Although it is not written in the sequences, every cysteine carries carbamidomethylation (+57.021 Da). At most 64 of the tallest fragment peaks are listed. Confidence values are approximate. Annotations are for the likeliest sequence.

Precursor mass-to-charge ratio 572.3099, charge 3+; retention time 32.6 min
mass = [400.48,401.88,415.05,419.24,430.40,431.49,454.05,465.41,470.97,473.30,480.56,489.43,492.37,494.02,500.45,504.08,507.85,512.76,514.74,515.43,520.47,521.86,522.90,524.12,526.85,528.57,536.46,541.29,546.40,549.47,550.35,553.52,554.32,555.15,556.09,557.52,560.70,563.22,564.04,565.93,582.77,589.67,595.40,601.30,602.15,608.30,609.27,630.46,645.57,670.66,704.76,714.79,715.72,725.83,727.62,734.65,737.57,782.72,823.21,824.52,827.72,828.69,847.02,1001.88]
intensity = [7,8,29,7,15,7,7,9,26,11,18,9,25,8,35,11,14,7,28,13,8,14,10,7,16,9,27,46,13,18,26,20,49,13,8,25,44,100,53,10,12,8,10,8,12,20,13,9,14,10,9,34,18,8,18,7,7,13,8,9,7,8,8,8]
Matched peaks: no ion series assigned
Top candidate: unassigned
Observed mass: 1713.908 Da

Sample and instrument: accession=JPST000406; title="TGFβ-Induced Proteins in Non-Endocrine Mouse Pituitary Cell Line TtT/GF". The sample originates from Mus musculus. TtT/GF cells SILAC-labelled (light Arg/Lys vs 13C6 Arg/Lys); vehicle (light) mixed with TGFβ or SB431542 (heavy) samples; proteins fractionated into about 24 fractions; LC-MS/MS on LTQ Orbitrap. Sample conditions: strain: TtT/GF; material: cultured cells; silac mix: vehicle (light) and SB431542 TGFβ receptor I inhibitor (heavy); fraction: fraction 24. Proteolytic enzyme: trypsin. The spectra were recorded on LTQ Orbitrap. Fragment masses are of low resolution, good to about 0.5 m/z.